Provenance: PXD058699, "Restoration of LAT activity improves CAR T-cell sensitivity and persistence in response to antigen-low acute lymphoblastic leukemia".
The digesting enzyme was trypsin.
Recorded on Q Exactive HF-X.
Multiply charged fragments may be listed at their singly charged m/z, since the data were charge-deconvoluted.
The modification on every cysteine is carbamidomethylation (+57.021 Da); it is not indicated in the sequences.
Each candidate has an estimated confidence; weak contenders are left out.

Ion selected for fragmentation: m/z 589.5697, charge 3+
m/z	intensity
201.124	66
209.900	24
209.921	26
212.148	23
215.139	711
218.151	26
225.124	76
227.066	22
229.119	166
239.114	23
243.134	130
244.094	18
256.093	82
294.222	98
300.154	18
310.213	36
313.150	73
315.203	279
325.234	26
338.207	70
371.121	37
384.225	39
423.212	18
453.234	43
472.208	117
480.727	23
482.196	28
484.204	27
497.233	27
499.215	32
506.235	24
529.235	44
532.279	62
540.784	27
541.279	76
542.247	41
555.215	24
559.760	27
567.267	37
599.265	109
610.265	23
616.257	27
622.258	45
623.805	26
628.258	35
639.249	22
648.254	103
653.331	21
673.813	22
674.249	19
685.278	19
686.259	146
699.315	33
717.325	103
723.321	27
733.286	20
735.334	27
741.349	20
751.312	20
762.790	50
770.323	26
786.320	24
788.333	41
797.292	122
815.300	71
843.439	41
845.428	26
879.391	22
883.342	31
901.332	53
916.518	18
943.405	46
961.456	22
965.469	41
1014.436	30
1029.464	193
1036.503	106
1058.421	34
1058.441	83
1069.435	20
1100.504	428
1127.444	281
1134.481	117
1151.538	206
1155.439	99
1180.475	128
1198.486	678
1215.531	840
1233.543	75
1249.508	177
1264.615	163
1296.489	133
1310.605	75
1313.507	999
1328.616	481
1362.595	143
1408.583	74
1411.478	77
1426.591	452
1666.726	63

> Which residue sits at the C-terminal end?
K, that is, lysine.

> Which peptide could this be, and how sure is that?
EIIDAS(+79.97)DKEGM(+15.99)S(+79.97)PAK (prob. 99%)

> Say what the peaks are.
y2-NH3 201.124
a2 215.139
y2 218.151
b2-H2O 225.124
internal ID 229.119
b2 243.134
internal IDA 300.154
y3 315.203
b3-H2O 338.207
y4-H3PO4 384.225
y8-H3PO4++ 423.212
b4-H2O 453.234
y9-H3PO4++ 480.727
y4 482.196
y6-CH4SO 622.258
y6 686.259
y7-H3PO4 717.325
y13++ 762.790
y7-H2O 797.292
y7 815.300
y8-H3PO4 845.428
y8 943.405
y9 1058.421
y10-H3PO4 1127.444
y11-H3PO4 1198.486
y12-H3PO4 1313.507
y12 1411.478
y13-H3PO4 1426.591